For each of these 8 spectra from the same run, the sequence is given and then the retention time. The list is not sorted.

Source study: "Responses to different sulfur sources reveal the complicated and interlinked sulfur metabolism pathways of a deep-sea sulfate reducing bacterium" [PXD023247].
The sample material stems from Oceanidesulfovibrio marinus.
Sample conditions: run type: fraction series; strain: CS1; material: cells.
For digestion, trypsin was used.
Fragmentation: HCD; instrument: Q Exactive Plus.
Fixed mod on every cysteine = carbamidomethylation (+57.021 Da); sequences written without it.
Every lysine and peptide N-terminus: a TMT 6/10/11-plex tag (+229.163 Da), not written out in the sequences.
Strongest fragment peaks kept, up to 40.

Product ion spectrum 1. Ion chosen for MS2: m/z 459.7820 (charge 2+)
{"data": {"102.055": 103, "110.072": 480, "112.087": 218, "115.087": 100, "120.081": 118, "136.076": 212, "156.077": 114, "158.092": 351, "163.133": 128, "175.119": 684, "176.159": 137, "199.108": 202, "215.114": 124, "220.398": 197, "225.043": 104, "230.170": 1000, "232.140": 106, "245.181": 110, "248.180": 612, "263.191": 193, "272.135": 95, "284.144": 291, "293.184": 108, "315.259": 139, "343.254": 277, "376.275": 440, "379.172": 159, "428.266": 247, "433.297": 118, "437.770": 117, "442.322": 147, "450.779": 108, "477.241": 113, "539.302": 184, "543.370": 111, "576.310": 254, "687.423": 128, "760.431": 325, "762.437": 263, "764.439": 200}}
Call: LVTSGGR
How sure: very strong, 99%
Peaks accounted for:
cleaved tag: 230.170
y1: 175.119
y1-17: 158.092
b1: 343.254
y6: 576.310
imm(R-17): 112.087
b2: 442.322
a1: 315.259
b5: 687.423
y2-17: 215.114
y5: 477.241
b3: 543.370
prec-18(2+): 450.779
y2: 232.140
y3-17: 272.135
RT (min): 15.0

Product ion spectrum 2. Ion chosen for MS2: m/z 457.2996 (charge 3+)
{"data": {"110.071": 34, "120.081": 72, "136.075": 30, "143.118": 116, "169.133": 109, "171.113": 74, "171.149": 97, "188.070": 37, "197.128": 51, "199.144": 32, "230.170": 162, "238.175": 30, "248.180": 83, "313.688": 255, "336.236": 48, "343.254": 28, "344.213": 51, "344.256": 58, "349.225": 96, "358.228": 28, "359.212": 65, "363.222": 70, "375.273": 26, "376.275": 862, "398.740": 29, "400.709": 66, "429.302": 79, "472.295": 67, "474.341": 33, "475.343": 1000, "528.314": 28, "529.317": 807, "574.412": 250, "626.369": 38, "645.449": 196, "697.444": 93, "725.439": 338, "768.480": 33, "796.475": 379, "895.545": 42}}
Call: ELGPVAVVK
How sure: very strong, 99%
Peaks accounted for:
y2: 475.343
y1: 376.275
b3: 529.317
b6: 796.475
b5: 725.439
y3: 574.412
y4: 645.449
cleaved tag: 230.170
LG-28 internal: 143.118
PV-28 internal: 169.133
VV-28 internal: 171.149
a5: 697.444
LG internal: 171.113
b2: 472.295
b1: 359.212
PV internal: 197.128
b7: 895.545
b4: 626.369
a6: 768.480
VV internal: 199.144
y2(2+): 238.175
RT (min): 39.3

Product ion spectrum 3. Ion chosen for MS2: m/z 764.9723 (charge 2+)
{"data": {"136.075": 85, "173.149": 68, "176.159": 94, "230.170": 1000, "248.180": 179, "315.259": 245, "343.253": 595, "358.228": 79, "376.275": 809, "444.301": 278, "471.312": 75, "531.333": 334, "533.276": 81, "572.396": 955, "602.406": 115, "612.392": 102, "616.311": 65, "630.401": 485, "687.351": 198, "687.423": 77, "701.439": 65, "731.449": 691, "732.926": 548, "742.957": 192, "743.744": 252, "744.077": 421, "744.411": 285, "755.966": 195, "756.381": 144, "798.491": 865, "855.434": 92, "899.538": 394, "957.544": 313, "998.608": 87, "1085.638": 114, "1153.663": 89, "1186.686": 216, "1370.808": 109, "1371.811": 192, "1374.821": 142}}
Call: LTSVTPEPVK
How sure: very strong, 99%
Peaks accounted for:
cleaved tag: 230.170
y3: 572.396
y5: 798.491
y1: 376.275
b5: 731.449
b1: 343.253
b4: 630.401
y6: 899.538
b3: 531.333
b7: 957.544
b2: 444.301
a1: 315.259
y9: 1186.686
prec-18(2+): 755.966
a4: 602.406
y8: 1085.638
b4-18: 612.392
b9: 1153.663
y7: 998.608
y4: 701.439
RT (min): 33.8

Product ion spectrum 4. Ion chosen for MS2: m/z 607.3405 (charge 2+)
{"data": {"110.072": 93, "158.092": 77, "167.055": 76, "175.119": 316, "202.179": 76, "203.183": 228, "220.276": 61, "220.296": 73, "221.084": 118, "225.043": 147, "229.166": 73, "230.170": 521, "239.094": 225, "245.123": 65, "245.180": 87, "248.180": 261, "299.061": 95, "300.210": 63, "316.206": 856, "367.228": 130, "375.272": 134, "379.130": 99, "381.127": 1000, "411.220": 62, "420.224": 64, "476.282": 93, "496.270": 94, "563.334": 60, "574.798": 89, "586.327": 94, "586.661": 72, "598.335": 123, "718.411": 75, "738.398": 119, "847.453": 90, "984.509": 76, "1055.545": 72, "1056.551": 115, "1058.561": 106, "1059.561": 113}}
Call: HEIETLSR
How sure: very strong, 99%
Peaks accounted for:
cleaved tag: 230.170
y1: 175.119
b1: 367.228
prec-18(2+): 598.335
b4: 738.398
b2: 496.270
imm(H): 110.072
y4: 476.282
y7: 847.453
y1-17: 158.092
y6: 718.411
y2-17: 245.123
b5(2+): 420.224
b5-18(2+): 411.220
RT (min): 13.8

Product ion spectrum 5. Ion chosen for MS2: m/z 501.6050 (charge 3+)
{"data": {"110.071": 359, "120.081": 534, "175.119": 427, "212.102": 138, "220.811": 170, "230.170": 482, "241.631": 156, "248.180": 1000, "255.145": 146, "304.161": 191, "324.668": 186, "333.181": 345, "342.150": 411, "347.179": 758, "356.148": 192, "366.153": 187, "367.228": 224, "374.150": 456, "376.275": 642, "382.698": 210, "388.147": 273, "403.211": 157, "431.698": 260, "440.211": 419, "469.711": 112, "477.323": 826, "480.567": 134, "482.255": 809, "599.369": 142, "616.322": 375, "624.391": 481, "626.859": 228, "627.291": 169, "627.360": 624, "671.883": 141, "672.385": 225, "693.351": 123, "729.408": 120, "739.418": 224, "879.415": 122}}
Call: HDPNADFTK
How sure: very strong, 99%
Peaks accounted for:
y2: 477.323
b2: 482.255
b4(2+): 347.179
y1: 376.275
imm(F): 120.081
cleaved tag: 230.170
y3: 624.391
b6(2+): 440.211
imm(H): 110.071
b6-17(2+): 431.698
y4: 739.418
b1: 367.228
b5(2+): 382.698
b2(2+): 241.631
PN internal: 212.102
b4: 693.351
b6: 879.415
RT (min): 17.2

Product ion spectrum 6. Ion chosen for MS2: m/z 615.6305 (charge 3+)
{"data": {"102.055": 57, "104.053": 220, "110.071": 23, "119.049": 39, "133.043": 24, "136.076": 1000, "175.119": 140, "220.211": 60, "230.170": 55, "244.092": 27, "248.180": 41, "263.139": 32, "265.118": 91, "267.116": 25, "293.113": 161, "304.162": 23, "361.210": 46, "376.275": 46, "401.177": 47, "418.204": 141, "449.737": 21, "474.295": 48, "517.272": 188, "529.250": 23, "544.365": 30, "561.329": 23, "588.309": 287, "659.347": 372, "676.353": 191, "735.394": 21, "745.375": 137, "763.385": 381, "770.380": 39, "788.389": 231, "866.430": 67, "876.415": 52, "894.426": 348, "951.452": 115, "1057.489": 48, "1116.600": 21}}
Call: MLSDSMYEAAVNER
How sure: very strong, 99%
Peaks accounted for:
imm(Y): 136.076
b5: 763.385
y6: 659.347
b6: 894.426
y5: 588.309
y7: 788.389
imm(M): 104.053
b4: 676.353
y4: 517.272
YE internal: 293.113
y3: 418.204
y1: 175.119
b5-18: 745.375
y8: 951.452
YE-28 internal: 265.118
a6: 866.430
imm(E): 102.055
cleaved tag: 230.170
b6-18: 876.415
b7: 1057.489
b2: 474.295
y3-17: 401.177
b1: 361.210
y7-18: 770.380
NE internal: 244.092
y2: 304.162
b3: 561.329
a5: 735.394
RT (min): 37.3

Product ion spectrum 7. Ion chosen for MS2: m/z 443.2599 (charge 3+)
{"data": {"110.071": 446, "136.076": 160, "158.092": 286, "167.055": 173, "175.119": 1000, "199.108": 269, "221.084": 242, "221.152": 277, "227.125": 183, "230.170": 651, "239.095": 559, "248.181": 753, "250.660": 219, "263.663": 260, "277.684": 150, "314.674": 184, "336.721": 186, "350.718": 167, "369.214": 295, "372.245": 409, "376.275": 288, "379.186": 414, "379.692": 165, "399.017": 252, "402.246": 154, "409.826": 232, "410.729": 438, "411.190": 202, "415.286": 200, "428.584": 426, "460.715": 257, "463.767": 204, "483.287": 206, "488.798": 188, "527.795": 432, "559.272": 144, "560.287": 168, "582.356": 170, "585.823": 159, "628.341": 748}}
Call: RNVTPEQVR
How sure: very strong, 99%
Peaks accounted for:
y1: 175.119
y5: 628.341
cleaved tag: 230.170
b7(2+): 527.795
y1-17: 158.092
b2(2+): 250.660
b2-17: 483.287
b6(2+): 463.767
y5(2+): 314.674
b3-17: 582.356
b4(2+): 350.718
y3: 402.246
RT (min): 9.2

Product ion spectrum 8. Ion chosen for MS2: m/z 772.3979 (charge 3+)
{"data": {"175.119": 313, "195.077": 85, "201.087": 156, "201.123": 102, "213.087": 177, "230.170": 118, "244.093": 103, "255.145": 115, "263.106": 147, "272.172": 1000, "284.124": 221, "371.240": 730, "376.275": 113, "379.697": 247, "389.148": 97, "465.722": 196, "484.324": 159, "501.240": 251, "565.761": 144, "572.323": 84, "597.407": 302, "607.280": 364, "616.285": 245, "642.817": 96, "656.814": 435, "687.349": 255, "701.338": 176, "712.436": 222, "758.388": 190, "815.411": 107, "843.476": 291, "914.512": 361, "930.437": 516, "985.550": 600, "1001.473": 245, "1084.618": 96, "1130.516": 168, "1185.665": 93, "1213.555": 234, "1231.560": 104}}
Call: LNDDAGDAETVAAMDLLVPR
How sure: very strong, 99%
Peaks accounted for:
y2: 272.172
y3: 371.240
y9: 985.550
b7: 930.437
y8: 914.512
y1: 175.119
y5: 597.407
y7: 843.476
b4: 687.349
b8: 1001.473
b10-18: 1213.555
y6: 712.436
b5: 758.388
b9: 1130.516
y4: 484.324
AE internal: 201.087
cleaved tag: 230.170
y2-17: 255.145
b6: 815.411
b10: 1231.560
DAG internal: 244.093
TV internal: 201.123
AAMD internal: 389.148
y10: 1084.618
y11: 1185.665
b3: 572.323
RT (min): 54.3